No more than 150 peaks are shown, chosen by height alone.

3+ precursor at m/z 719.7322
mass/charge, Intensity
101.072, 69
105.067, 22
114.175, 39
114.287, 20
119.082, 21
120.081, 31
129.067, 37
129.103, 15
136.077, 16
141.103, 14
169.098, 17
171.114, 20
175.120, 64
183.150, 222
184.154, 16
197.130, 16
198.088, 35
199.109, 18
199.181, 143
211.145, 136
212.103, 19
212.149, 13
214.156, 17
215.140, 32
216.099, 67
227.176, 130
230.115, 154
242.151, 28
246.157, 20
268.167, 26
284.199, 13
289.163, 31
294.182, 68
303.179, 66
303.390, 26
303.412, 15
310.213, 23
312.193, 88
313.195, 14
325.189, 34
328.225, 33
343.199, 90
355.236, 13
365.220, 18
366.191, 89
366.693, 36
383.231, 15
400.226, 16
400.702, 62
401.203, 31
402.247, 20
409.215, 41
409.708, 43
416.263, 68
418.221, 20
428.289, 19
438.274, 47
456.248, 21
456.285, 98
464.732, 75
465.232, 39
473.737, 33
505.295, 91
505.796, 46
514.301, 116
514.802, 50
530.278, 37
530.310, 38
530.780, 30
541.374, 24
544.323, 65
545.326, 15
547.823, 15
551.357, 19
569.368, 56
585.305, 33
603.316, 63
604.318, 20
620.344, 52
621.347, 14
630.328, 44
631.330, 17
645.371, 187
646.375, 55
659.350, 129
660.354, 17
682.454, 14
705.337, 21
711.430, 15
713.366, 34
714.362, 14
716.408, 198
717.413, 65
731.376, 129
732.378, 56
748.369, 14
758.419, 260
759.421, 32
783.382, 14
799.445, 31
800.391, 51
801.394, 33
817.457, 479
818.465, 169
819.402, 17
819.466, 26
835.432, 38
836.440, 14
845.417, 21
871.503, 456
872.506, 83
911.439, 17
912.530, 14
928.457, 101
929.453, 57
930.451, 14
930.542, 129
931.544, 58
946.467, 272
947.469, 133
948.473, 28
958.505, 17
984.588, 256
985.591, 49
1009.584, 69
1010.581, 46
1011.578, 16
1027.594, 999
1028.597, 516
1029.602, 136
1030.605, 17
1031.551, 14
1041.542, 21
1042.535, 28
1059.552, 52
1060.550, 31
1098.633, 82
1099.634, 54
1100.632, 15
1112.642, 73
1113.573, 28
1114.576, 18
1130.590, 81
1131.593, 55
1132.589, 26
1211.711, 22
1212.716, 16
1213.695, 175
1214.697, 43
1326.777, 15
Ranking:
1) TPIGSFQSQLAPLTATQLGAR, secure
Mods: none; Calculated monoisotopic mass: 2156.1590 Da; Mass error: +7.3 ppm; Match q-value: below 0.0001; Source protein: Acetyl-CoA acetyltransferase 1, isoform A (Acat1, Q9W3N9); Protein's organism: Drosophila melanogaster
Peaks accounted for: y1 175.120 | y2 246.157 | y3 303.179 | y4 416.263 | y5 544.323 | y6 645.371 | y7 716.408 | y8 817.457 | y9 930.542 | y10 1027.594 | y10 2+ 514.301 | y11 1098.633 | y12 1211.711 | b2 199.109 | b3 312.193 | b5 456.248 | b6 603.316 | b7 731.376 | b9 946.467 | b10 1059.552 | b11 1130.590 | y8-H2O 799.445 | y8-H2O 2+ 400.226 | y9-H2O 912.530 | y10-H2O 1009.584 | y10-H2O 2+ 505.295 | b3-H2O 294.182 | b6-H2O 585.305 | b7-H2O 713.366 | b8-H2O 800.391 | b9-H2O 928.457 | b10-H2O 1041.542 | b11-NH3 1113.573 | a2 171.114 | a3 284.199 | a10 1031.551 | internal-GA 129.067 | internal-AP-CO 141.103 | internal-AP 169.098 | internal-PI-CO 183.150 | internal-LT-H2O 197.130 | internal-QS-H2O 198.088 | internal-PI 211.145 | internal-TQ-H2O 212.103 | internal-QL-CO 214.156 | internal-LT 215.140 | internal-QS 216.099 | internal-TQ 230.115 | internal-QL 242.151 | internal-PIG 268.167 | internal-TQL-H2O 325.189 | internal-TQL 343.199 | internal-APLT 383.231 | internal-PIGSFQ 630.328 | Q immonium 101.072 | F immonium 120.081 | internal-PI-CO isotope 184.154 | internal-PI isotope 212.149 | b3 isotope 313.195 | y10-H2O 2+ isotope 505.796 | y10 2+ isotope 514.802 | y5 isotope 545.326 | b6 isotope 604.318 | internal-PIGSFQ isotope 631.330 | y6 isotope 646.375 | y7 isotope 717.413 | b7 isotope 732.378 | b8-H2O isotope 801.394 | y8 isotope 818.465 | y8 2nd isotope 819.466 | b9-H2O isotope 929.453 | b9-H2O 2nd isotope 930.451 | y9 isotope 931.544 | b9 isotope 947.469 | b9 2nd isotope 948.473 | y10-H2O isotope 1010.581 | y10-H2O 2nd isotope 1011.578 | y10 isotope 1028.597 | y10 2nd isotope 1029.602 | y10 3rd isotope 1030.605 | b10 isotope 1060.550 | y11 isotope 1099.634 | y11 2nd isotope 1100.632 | b11-NH3 isotope 1114.576 | b11 isotope 1131.593 | b11 2nd isotope 1132.589 | y12 isotope 1212.716
Probably co-isolated: ILTQIIVEQLNR/2 at m/z 720.44, with b2 227.176 | y2 289.163 | b3 328.225 | y3 402.247 | b4 456.285 | y4 530.310 | b5 569.368 | y5 659.350 | b6 682.454 | y6 758.419 | y7 871.503 | y8 984.588 | y9 1112.642 | y10 1213.695 | y11 1326.777

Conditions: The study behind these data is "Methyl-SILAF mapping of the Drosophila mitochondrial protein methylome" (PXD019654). The sample derives from Drosophila melanogaster. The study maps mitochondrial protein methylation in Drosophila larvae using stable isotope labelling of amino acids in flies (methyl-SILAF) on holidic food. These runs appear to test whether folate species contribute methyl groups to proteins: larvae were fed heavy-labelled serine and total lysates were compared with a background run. Cleavage enzyme: trypsin. Ion dissociation was performed by HCD.